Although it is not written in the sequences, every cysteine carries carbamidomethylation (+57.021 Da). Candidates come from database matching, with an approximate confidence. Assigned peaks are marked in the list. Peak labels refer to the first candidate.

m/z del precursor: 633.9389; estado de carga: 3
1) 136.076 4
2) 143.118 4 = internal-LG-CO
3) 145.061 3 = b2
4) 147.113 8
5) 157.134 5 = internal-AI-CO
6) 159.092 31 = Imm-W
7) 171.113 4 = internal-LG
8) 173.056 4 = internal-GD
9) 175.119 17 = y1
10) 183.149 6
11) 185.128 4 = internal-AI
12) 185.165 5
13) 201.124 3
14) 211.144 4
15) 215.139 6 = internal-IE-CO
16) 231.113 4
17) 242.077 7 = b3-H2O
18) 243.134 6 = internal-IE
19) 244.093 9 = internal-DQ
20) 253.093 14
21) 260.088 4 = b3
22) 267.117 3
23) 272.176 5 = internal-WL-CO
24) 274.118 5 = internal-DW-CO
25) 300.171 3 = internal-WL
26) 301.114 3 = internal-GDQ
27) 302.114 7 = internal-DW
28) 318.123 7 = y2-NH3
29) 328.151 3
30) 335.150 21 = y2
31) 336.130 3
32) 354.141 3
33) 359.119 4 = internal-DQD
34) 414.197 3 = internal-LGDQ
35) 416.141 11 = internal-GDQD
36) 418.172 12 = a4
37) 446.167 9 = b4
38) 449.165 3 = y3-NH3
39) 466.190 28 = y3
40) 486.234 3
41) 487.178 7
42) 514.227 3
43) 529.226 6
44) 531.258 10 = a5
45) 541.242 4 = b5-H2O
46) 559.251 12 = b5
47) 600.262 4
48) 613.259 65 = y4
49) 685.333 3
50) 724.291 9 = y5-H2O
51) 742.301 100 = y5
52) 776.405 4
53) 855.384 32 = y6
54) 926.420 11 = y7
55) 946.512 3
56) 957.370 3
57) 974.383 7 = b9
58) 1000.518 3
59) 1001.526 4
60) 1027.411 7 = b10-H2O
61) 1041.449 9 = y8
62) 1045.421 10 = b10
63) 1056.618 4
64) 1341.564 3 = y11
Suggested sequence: GSDWLGDQDAIEFMCR
Confidence: 99%
Also possible: n/a
Elemental formula: C80H118N22O28S2
Mass error: +1.1 ppm
Protein's organism: Cupriavidus necator
Precursor neutral mass: 1898.795 Da
Stretches of unproven order: G1-S2, G6-Q8

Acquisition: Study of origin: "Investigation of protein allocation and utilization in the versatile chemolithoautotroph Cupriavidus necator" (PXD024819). The sample analysed here came from Cupriavidus necator H16. Bead-beating lysis in urea/TEAB, DTT reduction, chloroacetamide alkylation, Lys-C and trypsin digestion, SPE cleanup; nanoLC C18 (50 cm) 90 min gradient on Q Exactive HF, data-dependent top-8 acquisition, label-free. Experimental condition: strain: H16 (DSM 428); genome: GCA_000009285.2; material: whole cells; setting: chemostat steady state; medium: minimal medium, ammonium limitation (fructose carbon source); dilution rate: 0.25 per hour. Enzyme used for proteolysis: trypsin. How were the spectra acquired? On Q Exactive HF, using HCD.